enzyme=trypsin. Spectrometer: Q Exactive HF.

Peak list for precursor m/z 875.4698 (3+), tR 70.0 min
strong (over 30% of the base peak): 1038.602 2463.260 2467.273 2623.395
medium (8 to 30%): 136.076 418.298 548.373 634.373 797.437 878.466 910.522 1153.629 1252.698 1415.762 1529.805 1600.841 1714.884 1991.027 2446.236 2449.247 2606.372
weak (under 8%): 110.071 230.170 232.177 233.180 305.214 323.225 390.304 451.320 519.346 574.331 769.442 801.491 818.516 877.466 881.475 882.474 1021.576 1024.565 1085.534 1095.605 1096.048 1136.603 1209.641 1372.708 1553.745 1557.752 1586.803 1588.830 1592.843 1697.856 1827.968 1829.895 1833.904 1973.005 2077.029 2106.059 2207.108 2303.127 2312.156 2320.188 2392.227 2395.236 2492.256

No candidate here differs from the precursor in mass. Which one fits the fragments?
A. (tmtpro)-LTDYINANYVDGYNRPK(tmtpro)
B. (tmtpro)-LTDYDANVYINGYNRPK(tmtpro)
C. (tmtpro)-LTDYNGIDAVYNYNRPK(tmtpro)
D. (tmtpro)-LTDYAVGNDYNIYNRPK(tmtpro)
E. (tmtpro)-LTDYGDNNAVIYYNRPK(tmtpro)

Candidate A. b and y ions with a match: 25 for A, 14 for B, 14 for C, 14 for D and 12 for E.

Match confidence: 99%
Ions assigned: [(136.076, "imm Y"), (305.214, "intact tag"), (390.304, "a1"), (418.298, "b1"), (451.320, "y1"), (519.346, "b2"), (548.373, "y2"), (634.373, "b3"), (769.442, "a4"), (797.437, "b4"), (801.491, "y4-NH3"), (818.516, "y4"), (910.522, "b5"), (1021.576, "y6-NH3"), (1024.565, "b6"), (1038.602, "y6"), (1095.605, "b7"), (1136.603, "y7-NH3"), (1153.629, "y7"), (1209.641, "b8"), (1252.698, "y8"), (1372.708, "b9"), (1415.762, "y9"), (1529.805, "y10"), (1586.803, "b11"), (1600.841, "y11"), (1697.856, "y12-NH3"), (1714.884, "y12"), (1827.968, "y13"), (1973.005, "y14-H2O"), (1991.027, "y14"), (2077.029, "b15"), (2106.059, "y15"), (2207.108, "y16")]